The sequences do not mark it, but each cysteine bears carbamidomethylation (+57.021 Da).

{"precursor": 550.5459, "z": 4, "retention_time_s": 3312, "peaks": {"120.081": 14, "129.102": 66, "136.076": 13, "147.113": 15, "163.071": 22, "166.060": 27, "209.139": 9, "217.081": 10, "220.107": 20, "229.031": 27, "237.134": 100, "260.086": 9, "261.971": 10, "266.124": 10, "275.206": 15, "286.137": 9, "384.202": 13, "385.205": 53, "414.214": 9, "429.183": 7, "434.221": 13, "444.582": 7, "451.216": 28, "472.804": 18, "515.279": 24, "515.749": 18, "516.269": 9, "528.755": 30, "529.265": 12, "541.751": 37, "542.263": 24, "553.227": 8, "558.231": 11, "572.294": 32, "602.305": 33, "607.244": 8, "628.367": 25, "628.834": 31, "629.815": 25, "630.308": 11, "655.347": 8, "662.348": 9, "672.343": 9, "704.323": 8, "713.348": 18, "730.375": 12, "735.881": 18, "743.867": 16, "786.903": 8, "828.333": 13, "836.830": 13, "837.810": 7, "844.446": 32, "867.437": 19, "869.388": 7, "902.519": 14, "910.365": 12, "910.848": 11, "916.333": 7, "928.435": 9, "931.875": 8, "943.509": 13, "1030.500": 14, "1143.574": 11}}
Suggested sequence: KVTEGLTDVILYHQPDDKK (very strong)
Elemental formula: C98H159N25O32; Theoretical neutral mass: 2198.1583 Da; Mass error: -1.7 ppm; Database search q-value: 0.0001; Precursor neutral mass: 2198.154 Da; Residues the ladder does not order: K1-G5, P15-D17
Annotated peaks:
mz,ion
129.102,y1-H2O+
136.076,imm(Y)
147.113,y1+
275.206,y2+
414.214,b8-NH3++
434.221,y7++
515.279,b5+
515.749,y8++
572.294,y9++
602.305,y5+
628.367,b6+
628.834,y10++
713.348,y6-NH3+
730.375,y6+
735.881,y12++
844.446,b8+
867.437,y7+
943.509,b9+
1030.500,y8+
1143.574,y9+

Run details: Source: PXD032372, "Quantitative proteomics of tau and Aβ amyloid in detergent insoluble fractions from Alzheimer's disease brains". The sample was prepared from Homo sapiens. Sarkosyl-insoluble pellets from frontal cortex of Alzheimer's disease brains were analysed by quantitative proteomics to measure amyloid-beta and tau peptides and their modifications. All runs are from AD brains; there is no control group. The sample: material: frontal cortex; clinical group: Alzheimer's disease. Protein digestion was performed with Lys-N. Spectra were recorded on Orbitrap Eclipse using HCD fragmentation.